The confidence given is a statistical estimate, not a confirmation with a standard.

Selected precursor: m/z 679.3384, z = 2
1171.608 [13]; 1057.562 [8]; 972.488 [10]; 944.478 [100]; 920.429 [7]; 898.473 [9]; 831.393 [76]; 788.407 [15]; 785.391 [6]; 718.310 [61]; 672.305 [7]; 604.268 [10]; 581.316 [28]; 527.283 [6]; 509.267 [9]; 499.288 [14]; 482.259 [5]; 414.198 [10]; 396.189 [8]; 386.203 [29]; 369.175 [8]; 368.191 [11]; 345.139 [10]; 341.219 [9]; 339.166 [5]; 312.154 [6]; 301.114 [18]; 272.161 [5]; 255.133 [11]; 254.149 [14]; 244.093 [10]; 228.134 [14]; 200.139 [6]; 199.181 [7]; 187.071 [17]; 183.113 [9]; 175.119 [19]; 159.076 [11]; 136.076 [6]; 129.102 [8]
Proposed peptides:
- GEGGILINS[Formyl]QGER 0.85
PTMs: formylation on S9
Chemical formula: C55H92N18O22
Mass error: -0.8 ppm
Intensity explained: 71%
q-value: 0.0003
Source protein: Succinate dehydrogenase [ubiquinone] flavoprotein subunit, mitochondrial (Sdha, Q8K2B3)
Location: 313-325
Species: Mus musculus
Residues the ladder does not order: G1-E2, S9-E12
Peak assignments: 159.076 (a2); 175.119 (y1); 187.071 (b2); 200.139 (int(IN-CO)); 228.134 (int(IN)); 244.093 (b3); 301.114 (b4); 341.219 (int(LIN)); 386.203 (a5); 396.189 (b5-H2O); 414.198 (b5); 499.288 (a6); 509.267 (b6-H2O); 527.283 (b6); 604.268 (y5); 718.310 (y6); 831.393 (y7); 944.478 (y8); 1057.562 (y9); 1171.608 (y11)

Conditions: The sample was prepared from Mus musculus. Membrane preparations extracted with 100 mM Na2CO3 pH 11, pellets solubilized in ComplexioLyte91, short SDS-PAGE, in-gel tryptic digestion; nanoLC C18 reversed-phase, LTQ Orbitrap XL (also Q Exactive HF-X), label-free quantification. The proteins were cleaved with trypsin.